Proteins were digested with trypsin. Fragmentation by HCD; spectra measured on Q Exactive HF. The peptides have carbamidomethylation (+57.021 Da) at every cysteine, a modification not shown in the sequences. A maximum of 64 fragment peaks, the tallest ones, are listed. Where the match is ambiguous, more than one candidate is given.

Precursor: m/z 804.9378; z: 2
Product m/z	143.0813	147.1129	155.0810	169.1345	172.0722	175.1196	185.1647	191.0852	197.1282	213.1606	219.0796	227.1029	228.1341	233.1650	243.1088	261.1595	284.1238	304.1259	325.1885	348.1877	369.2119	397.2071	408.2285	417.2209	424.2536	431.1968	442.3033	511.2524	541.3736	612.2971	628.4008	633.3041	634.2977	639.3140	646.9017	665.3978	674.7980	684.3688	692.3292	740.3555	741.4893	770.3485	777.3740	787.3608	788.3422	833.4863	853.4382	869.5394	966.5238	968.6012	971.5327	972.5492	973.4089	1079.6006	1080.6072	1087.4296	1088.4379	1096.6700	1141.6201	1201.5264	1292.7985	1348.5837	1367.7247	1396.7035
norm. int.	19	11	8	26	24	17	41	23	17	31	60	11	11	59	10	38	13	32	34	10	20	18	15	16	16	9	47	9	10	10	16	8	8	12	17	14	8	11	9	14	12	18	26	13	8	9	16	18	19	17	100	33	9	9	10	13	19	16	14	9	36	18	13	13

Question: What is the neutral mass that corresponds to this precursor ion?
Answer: Take the m/z, subtract 1.00728, multiply what remains by 2, and you get 1607.861 Da.

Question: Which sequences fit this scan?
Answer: LVADMLLIQTYSNK
Match confidence: secure
Competing matches: none close

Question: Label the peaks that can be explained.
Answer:
mz,ion
185.1647,a2
261.1595,y2
213.1606,b2
966.5238,y8
853.4382,y7
740.3555,y6
1396.7035,y12
147.1129,y1
1080.6072,b10-H2O
612.2971,y5
348.1877,y3
1079.6006,y9
511.2524,y4
Likely interfering peptide: SMVPVQVQLSVPVVK (2+, m/z 805.47): b2 219.0796, y4 442.3033, y5 541.3736, y6 628.4008, y7 741.4893, y8 869.5394, y10 1096.6700, y12 1292.7985